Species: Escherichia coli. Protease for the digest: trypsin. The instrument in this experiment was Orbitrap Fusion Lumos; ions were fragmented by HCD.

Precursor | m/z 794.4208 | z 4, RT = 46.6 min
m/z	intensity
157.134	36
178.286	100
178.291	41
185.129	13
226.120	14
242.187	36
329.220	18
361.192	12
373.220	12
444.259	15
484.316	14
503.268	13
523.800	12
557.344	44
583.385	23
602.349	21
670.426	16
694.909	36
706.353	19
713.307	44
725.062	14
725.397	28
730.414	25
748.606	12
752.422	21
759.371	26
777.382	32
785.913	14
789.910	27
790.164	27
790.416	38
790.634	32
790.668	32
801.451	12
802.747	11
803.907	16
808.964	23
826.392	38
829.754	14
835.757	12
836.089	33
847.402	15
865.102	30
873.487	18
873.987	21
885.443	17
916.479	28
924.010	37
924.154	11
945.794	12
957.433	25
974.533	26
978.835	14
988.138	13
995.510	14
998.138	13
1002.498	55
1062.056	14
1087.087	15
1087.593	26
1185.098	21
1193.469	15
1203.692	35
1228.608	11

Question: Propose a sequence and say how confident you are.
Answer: KILEVSGC[+57.0215]DPQTTELDGKPLADHLLAPTR [confident, 98%]

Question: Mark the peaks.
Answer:
1002.50  b9
557.34  y5
790.42  parent-NH3 4+ M+1
924.01  y17 2+
242.19  b2
694.91  y13 2+
1203.69  y11
836.09  b23 3+ M+1
790.67  parent-NH3 4+ M+2
725.40  y20 3+ M+1
790.16  parent-NH3 4+
1087.59  y20 2+ M+1
974.53  y18 2+
808.96  y15 2+
583.39  b5
873.99  y16 2+ M+1
602.35  y11 2+
752.42  y14 2+
706.35  b13-H2O 2+
873.49  y16 2+
1087.09  y20 2+
444.26  y4
725.06  y20 3+
484.32  b4
835.76  b23 3+
373.22  y3

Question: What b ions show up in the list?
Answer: b2, b4, b5, b9 and b23.

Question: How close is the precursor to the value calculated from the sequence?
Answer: The computed m/z is 794.4170; the error is therefore +4.7 ppm.